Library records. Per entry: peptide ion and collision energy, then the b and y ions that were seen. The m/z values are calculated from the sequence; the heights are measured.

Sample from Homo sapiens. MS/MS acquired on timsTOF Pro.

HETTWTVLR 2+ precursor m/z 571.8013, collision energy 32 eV
267.109 100 b2
387.271 35 y3
469.204 25 b4
488.319 24 y4
655.283 27 b5
674.398 64 y5
756.331 41 b6
775.446 48 y6
855.400 22 b7
876.494 60 y7
1005.536 57 y8

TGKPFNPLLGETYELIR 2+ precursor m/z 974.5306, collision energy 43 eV
384.224 41 b4
530.330 44 y4
531.293 31 b5
645.336 72 b6
693.393 100 y5
794.441 37 y6
855.472 68 b8
923.483 31 y7
968.556 37 b9
980.505 28 y8
1154.620 37 b11
1303.726 36 y11

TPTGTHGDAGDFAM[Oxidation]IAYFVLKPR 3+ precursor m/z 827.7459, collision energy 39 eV
272.172 53 y2
400.267 47 y3
458.225 27 b5
461.779 100 y7²⁺
497.298 37 y8²⁺
505.712 33 b11²⁺
513.351 68 y4
579.247 47 b12²⁺
612.419 54 y5
614.765 73 b13²⁺
627.357 25 y10²⁺
688.283 44 b14²⁺
744.825 36 b15²⁺
759.488 61 y6
767.332 39 b8
780.343 33 b16²⁺
838.369 41 b9
857.953 6 y15²⁺
861.875 43 b17²⁺
895.390 13 b10
922.551 52 y7
943.977 12 y17²⁺
993.588 58 y8
1010.417 27 b11
1091.541 28 y20²⁺
1106.672 6 y9
1157.486 23 b12
1228.523 26 b13
1375.558 6 b14
1488.642 29 b15

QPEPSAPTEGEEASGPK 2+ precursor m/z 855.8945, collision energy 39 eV
355.161 100 b3
459.256 69 y5
610.283 62 b6
774.363 28 y8
1101.506 37 y11
1467.623 39 b15

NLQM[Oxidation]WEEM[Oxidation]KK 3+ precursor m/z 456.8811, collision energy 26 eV
228.134 54 b2
275.208 68 y2
356.193 28 b3
422.243 43 y3
507.225 46 y7²⁺
551.286 41 y4
571.254 21 y8²⁺
627.797 100 y9²⁺
680.328 97 y5
689.308 67 b5
866.408 33 y6